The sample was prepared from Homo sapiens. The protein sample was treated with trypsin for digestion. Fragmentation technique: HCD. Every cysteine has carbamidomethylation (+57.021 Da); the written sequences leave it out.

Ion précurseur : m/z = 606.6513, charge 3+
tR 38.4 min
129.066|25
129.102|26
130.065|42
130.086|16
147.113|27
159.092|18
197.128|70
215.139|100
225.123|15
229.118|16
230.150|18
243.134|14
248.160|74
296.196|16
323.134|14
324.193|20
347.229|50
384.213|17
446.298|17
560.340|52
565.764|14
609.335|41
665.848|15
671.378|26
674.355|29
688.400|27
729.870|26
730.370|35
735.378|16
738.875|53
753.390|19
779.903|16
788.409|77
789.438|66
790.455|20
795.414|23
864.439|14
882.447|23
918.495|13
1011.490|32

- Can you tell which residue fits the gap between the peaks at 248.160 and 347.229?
  The spacing comes out at 99.069. That corresponds to valine (V), residue mass 99.068.

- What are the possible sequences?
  {"EIVERWSETQNVVTK": "firm, 99%"}

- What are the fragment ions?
  129.102 y1-H2O+, 130.086 y1-NH3+, 147.113 y1+, 159.092 immonium W, 215.139 a2+, 225.123 b2-H2O+, 229.118 internal VE, 230.150 y2-H2O+, 243.134 b2+, 248.160 y2+, 324.193 b3-H2O+, 347.229 y3+, 446.298 y4+, 560.340 y5+, 609.335 b5-H2O+, 671.378 y6-NH3+, 674.355 y11++, 688.400 y6+, 729.870 y12-H2O++, 730.370 y12-H2O++ iso1, 738.875 y12++, 779.903 y13-NH3++, 788.409 y13++, 795.414 b6-H2O+, 882.447 b7-H2O+, 918.495 y8+, 1011.490 b8-H2O+

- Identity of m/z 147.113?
  The m/z 147.113 peak is y1+, meaning the last residue (K), charge 1+.

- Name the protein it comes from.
  Coiled-coil domain-containing protein 43 (CCDC43, Q96MW1), residues 79 to 93.